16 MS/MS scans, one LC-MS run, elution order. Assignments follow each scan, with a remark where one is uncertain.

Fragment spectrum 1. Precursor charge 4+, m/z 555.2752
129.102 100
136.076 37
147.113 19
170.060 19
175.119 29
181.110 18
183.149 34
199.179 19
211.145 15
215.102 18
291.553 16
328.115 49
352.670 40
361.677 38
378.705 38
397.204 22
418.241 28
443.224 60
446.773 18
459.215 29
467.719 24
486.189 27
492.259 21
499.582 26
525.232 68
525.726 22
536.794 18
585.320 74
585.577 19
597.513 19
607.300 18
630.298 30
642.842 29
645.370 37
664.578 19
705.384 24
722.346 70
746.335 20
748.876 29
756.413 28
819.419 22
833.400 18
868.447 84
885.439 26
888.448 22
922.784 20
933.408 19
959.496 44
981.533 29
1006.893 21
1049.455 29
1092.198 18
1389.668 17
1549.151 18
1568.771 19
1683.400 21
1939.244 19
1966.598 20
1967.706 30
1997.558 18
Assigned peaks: none
Candidate peptides: no confident match
Observed mass: 2217.072 Da

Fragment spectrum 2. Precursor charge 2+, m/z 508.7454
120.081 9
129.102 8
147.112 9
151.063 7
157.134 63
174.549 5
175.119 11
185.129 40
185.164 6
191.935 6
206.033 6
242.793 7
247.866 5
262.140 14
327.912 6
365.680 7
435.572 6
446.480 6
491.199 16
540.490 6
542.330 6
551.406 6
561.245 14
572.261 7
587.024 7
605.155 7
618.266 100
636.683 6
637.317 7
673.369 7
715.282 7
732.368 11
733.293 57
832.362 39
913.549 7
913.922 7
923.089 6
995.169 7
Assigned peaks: 157.134: a(2), 175.119: y(1), 185.129: b(2), 561.245: y(4), 618.266: y(5), 715.282: y(6)-H2O, 733.293: y(6), 832.362: y(7)
Candidate peptides:
* ALVDGPC(+57.02)T(+27.99)R (confidence 90%)
Observed mass: 1015.476 Da

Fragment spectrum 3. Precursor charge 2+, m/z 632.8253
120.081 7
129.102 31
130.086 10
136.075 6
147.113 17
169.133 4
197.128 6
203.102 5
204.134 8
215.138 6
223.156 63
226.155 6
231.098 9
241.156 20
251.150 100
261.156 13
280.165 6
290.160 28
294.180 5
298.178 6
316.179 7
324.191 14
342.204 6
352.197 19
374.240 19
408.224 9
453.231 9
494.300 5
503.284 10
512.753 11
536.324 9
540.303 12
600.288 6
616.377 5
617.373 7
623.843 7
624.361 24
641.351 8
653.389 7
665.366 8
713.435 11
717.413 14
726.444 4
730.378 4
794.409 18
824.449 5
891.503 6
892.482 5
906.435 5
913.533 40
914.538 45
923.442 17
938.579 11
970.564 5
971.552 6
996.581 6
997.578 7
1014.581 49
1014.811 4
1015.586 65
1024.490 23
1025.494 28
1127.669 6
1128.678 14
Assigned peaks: 120.081: imm. F, 129.102: y(1)-H2O, 130.086: y(1)-NH3, 147.113: y(1), 241.156: b(2), 294.180: y(2), 324.191: b(3)-H2O, 342.204: b(3), 408.224: y(3), 453.231: b(4)-H2O, 512.753: y(8)²⁺, 536.324: y(4), 600.288: b(5), 665.366: y(5), 794.409: y(6), 906.435: y(7)-NH3, 923.442: y(7), 1024.490: y(8), 1025.494: y(8)+i
Candidate peptides:
* (+27.99)-VITEEEKNFK (confidence 85%)
Protein: Large ribosomal subunit protein eL13 (Rpl13, P47963); Observed mass: 1263.636 Da

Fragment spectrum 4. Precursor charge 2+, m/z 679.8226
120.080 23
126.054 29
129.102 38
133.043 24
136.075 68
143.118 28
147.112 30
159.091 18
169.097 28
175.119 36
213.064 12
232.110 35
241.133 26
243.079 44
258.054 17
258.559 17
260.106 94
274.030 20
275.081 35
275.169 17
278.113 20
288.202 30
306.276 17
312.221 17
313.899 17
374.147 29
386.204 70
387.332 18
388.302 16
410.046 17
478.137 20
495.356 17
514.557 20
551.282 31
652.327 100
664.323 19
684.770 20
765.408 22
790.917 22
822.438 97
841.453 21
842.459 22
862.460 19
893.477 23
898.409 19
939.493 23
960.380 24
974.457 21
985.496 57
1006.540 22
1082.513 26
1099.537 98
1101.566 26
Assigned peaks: 120.080: imm. F, 129.102: y(1)-H2O, 133.043: imm. C(cam), 136.075: imm. Y, 147.112: y(1), 232.110: a(2), 260.106: b(2), 275.081: internal C(+57.02)N, 275.169: y(2), 278.113: internal NY, 374.147: b(3), 386.204: y(3)-H2O, 551.282: y(4), 652.327: y(5), 765.408: y(6), 822.438: y(7), 985.496: y(8), 1082.513: y(9)-NH3, 1099.537: y(9)
Candidate peptides:
* VC(+57.02)NYGLTFT(+27.99)QK (confidence 85%)
Protein: Non-selective voltage-gated ion channel VDAC3 (Vdac3, Q60931); Observed mass: 1357.631 Da

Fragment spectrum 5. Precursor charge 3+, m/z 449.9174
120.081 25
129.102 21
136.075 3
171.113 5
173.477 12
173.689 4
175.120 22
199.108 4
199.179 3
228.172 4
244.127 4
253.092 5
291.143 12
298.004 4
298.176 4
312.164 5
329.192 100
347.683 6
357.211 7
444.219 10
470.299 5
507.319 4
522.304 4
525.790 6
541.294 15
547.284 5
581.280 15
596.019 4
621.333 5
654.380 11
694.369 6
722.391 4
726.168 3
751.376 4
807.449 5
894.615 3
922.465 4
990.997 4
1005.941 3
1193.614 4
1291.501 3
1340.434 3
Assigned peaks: 171.113: a(2), 175.120: y(1), 199.108: b(2), 228.172: internal VK, 244.127: internal KD, 253.092: internal HD, 291.143: y(5)²⁺, 298.176: b(3), 312.164: y(3)-NH3, 329.192: y(3), 347.683: y(6)²⁺, 357.211: internal KDI, 444.219: y(4), 470.299: internal KDII, 525.790: y(9)²⁺, 541.294: b(5), 581.280: y(5), 654.380: b(6), 694.369: y(6), 807.449: y(7), 922.465: y(8)
Candidate peptides:
* (+27.99)-GIVKDIIHDPGR (confidence 85%)
Observed mass: 1346.730 Da

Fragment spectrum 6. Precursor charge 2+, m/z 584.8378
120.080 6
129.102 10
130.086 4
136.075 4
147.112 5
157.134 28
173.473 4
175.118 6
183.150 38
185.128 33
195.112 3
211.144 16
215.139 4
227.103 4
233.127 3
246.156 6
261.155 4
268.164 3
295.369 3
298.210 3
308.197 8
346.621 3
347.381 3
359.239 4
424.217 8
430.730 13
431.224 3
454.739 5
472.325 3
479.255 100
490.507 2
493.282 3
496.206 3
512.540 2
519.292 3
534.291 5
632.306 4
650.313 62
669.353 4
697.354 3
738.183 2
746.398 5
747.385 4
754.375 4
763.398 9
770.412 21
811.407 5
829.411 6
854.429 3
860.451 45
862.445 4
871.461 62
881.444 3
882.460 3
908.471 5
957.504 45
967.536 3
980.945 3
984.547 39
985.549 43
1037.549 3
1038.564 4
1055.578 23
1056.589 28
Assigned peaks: 157.134: a(2), 175.118: y(1), 185.128: b(2), 246.156: y(2), 298.210: b(3), 359.239: y(3), 472.325: y(4), 519.292: y(10)-H2O²⁺, 669.353: a(7), 697.354: b(7), 770.412: y(7), 854.429: y(8)-NH3, 871.461: y(8), 984.547: y(9), 985.549: y(9)+i, 1038.564: y(10)-NH3, 1055.578: y(10), 1056.589: y(10)+i
Candidate peptides:
* IALTD(-18.01)NSLIAR (confidence 80%)
* IALTDNS(-18.01)LIAR (confidence 5%)
Protein: Large ribosomal subunit protein uL30 (Rpl7, P14148); Observed mass: 1167.661 Da

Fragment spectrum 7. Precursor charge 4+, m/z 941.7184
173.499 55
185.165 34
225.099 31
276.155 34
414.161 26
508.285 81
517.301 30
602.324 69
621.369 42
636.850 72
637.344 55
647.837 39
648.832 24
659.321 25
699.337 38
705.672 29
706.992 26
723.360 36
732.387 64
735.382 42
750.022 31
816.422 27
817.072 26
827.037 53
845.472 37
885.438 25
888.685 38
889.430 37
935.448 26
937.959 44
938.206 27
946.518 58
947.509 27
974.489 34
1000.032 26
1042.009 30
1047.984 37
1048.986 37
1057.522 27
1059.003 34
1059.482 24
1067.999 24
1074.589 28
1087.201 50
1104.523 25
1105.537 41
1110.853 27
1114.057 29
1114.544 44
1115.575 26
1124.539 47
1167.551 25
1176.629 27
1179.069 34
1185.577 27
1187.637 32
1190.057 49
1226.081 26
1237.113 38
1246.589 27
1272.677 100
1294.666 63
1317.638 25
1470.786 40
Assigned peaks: 185.165: a(2), 225.099: internal SH, 276.155: y(2), 508.285: b(5), 517.301: y(5), 621.369: b(6), 636.850: y(12)²⁺, 659.321: b(12)²⁺, 723.360: b(14)²⁺, 732.387: y(7), 750.022: b(22)³⁺, 816.422: y(24)³⁺, 845.472: y(8), 888.685: y(34)⁴⁺, 946.518: y(9), 974.489: b(9), 1042.009: y(20)²⁺, 1059.003: b(21)-H2O²⁺, 1067.999: b(21)²⁺, 1074.589: y(10), 1124.539: b(22)²⁺, 1190.057: b(23)²⁺, 1246.589: b(24)²⁺, 1272.677: y(12), 1317.638: b(12)
Candidate peptides:
* VISHAISEHVEDAGVHSGDATLMLPTQTISQGAIEK and a sodium ion in place of a proton (+21.982 Da), position not fixed by the fragments (confidence 40%)
Observed mass: 3762.844 Da

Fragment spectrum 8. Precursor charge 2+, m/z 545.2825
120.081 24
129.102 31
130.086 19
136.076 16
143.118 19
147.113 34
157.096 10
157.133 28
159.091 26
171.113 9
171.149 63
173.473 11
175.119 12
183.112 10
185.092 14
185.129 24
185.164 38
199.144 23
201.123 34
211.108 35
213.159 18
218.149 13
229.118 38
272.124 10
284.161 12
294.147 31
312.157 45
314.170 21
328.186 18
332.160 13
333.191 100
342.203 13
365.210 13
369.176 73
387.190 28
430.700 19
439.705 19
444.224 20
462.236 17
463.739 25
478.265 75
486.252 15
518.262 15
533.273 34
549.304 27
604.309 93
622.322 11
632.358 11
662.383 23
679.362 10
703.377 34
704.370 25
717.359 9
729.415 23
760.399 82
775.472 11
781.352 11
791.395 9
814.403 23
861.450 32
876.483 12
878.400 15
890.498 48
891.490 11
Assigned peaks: 129.102: y(1)-H2O, 130.086: y(1)-NH3, 143.118: internal VA-CO, 147.113: y(1), 157.096: internal GV, 159.091: imm. W, 171.113: internal VA, 201.123: a(2), 211.108: b(2)-H2O, 229.118: b(2), 272.124: internal AAE, 294.147: y(5)-NH3²⁺, 312.157: b(3)-H2O, 333.191: y(2), 369.176: b(4)-H2O, 387.190: b(4), 444.224: y(3)-H2O, 462.236: y(3), 486.252: b(5), 533.273: y(4), 604.309: y(5), 703.377: y(6), 760.399: y(7), 861.450: y(8)
Candidate peptides:
* (+27.99)-VTTGVAAEWK (confidence 90%)
Protein: NADH-ubiquinone oxidoreductase 75 kDa subunit, mitochondrial (Ndufs1, Q91VD9); Observed mass: 1088.550 Da

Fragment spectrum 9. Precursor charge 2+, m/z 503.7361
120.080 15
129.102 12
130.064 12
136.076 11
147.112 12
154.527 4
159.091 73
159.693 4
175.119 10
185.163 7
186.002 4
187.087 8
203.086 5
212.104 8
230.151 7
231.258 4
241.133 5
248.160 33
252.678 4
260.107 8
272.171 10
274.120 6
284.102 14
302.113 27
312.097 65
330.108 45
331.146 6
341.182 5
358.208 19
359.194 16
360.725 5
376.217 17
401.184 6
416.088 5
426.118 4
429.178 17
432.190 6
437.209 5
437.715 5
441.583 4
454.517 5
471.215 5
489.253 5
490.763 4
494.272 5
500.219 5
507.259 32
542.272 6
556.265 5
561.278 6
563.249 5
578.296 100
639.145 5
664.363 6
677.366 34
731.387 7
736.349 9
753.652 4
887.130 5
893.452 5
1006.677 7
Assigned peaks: 129.102: y(1)-H2O, 147.112: y(1), 159.091: imm. W, 203.086: internal AM, 230.151: y(2)-H2O, 248.160: y(2), 260.107: internal MQ, 302.113: a(2), 312.097: b(2)-H2O, 330.108: b(2), 358.208: y(3)-H2O, 359.194: y(3)-NH3, 376.217: y(3), 401.184: a(3), 429.178: b(3), 432.190: internal AMQT, 489.253: y(4)-H2O, 500.219: b(4), 507.259: y(4), 561.278: y(5)-NH3, 578.296: y(5), 677.366: y(6)
Candidate peptides:
* (+27.99)-DWVAMQTK (confidence 90%)
Protein: Cytochrome c oxidase subunit 4 isoform 1, mitochondrial (Cox4i1, P19783); Observed mass: 1005.458 Da

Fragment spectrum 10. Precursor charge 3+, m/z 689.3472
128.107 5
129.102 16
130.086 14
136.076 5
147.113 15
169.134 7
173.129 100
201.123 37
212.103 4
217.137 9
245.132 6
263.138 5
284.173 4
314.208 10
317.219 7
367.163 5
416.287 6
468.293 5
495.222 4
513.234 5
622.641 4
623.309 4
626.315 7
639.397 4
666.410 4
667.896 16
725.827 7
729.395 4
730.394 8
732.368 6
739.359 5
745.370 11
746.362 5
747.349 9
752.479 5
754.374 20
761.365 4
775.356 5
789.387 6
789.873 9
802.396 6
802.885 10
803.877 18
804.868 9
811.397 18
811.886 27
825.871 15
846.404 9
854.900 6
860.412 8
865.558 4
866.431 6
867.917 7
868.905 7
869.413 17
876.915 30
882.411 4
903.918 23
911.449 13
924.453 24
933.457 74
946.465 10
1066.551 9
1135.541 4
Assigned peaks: 129.102: y(1)-H2O, 130.086: y(1)-NH3, 147.113: y(1), 173.129: a(2), 201.123: b(2), 212.103: internal NP, 217.137: internal LM-CO, 245.132: internal LM, 314.208: b(3), 317.219: y(3), 416.287: y(4), 622.641: y(17)³⁺, 745.370: y(14)-H2O²⁺, 754.374: y(14)²⁺, 802.396: y(15)-H2O²⁺, 802.885: y(15)-NH3²⁺, 811.397: y(15)²⁺, 867.917: y(16)-H2O²⁺, 876.915: y(16)²⁺, 924.453: y(17)-H2O²⁺, 933.457: y(17)²⁺
Candidate peptides:
* TVLMNPNIASVQTNEVGLK with a calcium ion in place of two protons (+37.947 Da) (unlocalised) (confidence 40%)
Observed mass: 2065.020 Da

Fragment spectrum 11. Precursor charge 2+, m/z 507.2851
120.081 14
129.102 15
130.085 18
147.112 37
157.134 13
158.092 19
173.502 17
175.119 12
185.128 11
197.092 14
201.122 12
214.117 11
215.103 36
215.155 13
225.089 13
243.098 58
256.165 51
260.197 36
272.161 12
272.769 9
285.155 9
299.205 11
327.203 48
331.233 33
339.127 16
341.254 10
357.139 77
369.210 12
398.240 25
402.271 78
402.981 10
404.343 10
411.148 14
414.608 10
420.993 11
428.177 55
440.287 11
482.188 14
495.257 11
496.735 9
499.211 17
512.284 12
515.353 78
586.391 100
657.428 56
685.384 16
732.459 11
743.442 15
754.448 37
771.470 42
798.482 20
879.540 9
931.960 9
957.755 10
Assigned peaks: 129.102: y(1)-H2O, 130.085: y(1)-NH3, 147.112: y(1), 157.134: internal AI-CO, 185.128: internal AI, 214.117: internal VN, 215.103: a(2), 225.089: b(2)-H2O, 243.098: b(2), 256.165: internal AAI, 260.197: y(2), 285.155: internal VNA, 327.203: internal AAIA, 331.233: y(3), 339.127: b(3)-H2O, 357.139: b(3), 402.271: y(4), 411.148: b(4)-NH3, 428.177: b(4), 482.188: b(5)-NH3, 499.211: b(5), 515.353: y(5), 586.391: y(6), 657.428: y(7), 754.448: y(8)-NH3, 771.470: y(8)
Candidate peptides:
* (+27.99)-DVNAAIAAIK (confidence 85%)
Protein: Tubulin alpha-4A chain (Tuba4a, P68368); Observed mass: 1012.556 Da

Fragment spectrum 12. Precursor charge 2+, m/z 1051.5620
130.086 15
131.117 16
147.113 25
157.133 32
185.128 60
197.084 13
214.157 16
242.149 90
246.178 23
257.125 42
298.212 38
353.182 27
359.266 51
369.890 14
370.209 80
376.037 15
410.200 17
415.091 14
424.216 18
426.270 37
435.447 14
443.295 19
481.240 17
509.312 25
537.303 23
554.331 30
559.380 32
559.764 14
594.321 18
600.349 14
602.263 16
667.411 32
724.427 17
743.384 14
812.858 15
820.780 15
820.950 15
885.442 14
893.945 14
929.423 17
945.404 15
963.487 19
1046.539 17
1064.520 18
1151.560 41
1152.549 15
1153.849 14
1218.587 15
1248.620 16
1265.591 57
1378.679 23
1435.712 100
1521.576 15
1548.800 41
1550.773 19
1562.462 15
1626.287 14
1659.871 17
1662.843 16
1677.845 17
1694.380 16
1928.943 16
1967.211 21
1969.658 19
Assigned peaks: none
Candidate peptides: none found
Observed mass: 2101.109 Da

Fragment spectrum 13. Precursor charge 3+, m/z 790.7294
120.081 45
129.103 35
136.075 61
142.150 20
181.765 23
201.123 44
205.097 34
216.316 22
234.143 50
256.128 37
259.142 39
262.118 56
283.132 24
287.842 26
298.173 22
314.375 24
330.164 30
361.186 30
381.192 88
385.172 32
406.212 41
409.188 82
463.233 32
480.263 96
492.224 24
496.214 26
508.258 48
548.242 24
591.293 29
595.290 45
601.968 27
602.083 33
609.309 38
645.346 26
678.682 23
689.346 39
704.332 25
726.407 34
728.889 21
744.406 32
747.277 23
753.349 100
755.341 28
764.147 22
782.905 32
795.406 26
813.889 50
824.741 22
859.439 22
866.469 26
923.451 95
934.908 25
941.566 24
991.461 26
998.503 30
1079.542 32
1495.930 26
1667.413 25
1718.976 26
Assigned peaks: 129.103: y(1)-H2O, 136.075: imm. Y, 234.143: y(2), 256.128: internal PGT, 298.173: b(3)-H2O, 330.164: internal LTD, 385.172: internal PGTE, 496.214: y(4), 645.346: b(6), 689.346: y(7)-CH4SO, 726.407: b(7)-H2O, 744.406: b(7), 753.349: y(7), 813.889: y(16)²⁺, 923.451: y(9), 1079.542: y(11)
Candidate peptides:
* TTLTDLVPGTEYGVGISAVM(+15.99)N(+0.98)SK (confidence 90%)
Protein: Tenascin-R (Tnr, Q8BYI9); Observed mass: 2369.166 Da

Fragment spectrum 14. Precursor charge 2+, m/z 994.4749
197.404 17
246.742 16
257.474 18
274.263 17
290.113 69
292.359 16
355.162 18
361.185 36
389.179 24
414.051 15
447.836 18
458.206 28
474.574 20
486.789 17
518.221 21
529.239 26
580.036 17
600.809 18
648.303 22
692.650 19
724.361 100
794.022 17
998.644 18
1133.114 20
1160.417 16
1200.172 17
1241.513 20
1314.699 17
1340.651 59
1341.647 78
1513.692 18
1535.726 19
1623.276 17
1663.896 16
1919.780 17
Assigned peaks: 290.113: b(2), 355.162: internal PEQ, 361.185: a(3), 389.179: b(3), 458.206: b(4)-H2O, 518.221: internal PEQY, 529.239: b(5)-H2O, 648.303: b(6), 724.361: y(6), 1340.651: y(11), 1341.647: y(11)+i
Candidate peptides:
* (+27.99)-FNVSATPEQYVPYSTTR (confidence 40%)
Observed mass: 1986.935 Da

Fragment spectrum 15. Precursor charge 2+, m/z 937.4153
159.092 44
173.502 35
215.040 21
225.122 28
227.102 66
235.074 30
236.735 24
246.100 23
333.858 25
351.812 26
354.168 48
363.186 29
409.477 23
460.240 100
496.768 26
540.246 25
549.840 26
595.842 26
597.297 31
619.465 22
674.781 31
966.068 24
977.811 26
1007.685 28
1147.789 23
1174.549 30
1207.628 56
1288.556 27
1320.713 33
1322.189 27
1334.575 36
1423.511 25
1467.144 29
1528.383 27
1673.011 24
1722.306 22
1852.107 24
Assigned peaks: 159.092: imm. W, 225.122: b(2), 354.168: b(3), 363.186: y(3), 460.240: y(4), 540.246: b(4), 597.297: y(5), 1174.549: y(9), 1334.575: y(10)
Candidate peptides:
* (+27.99)-VPEWC(+57.02)LDYWHPSEK (confidence 85%)
Protein: NADH dehydrogenase [ubiquinone] 1 beta subcomplex subunit 9 (Ndufb9, Q9CQJ8); Observed mass: 1872.816 Da

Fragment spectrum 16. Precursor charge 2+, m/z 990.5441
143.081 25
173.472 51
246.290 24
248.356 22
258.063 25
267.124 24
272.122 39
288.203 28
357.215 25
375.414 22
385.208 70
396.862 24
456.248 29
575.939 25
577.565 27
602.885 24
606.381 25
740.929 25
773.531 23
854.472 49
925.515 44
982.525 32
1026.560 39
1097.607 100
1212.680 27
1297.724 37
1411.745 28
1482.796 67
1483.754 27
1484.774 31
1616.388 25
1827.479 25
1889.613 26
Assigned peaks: 143.081: b(2), 272.122: b(3), 288.203: y(2), 357.215: a(4), 385.208: b(4), 854.472: y(8), 925.515: y(9), 1026.560: y(10), 1097.607: y(11), 1297.724: y(13), 1411.745: y(14), 1482.796: y(15)
Candidate peptides:
* AAELIANSLATAGD(-18.01)GLIELR (confidence 70%)
* AAELIANSLATAGDGLIE(-18.01)LR (confidence 10%)
Observed mass: 1979.074 Da

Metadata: The sample analysed here came from Mus musculus. Sample conditions: strain: CD-1 IGS. Digestion of the proteins employed trypsin. The peptides were measured on Orbitrap Fusion.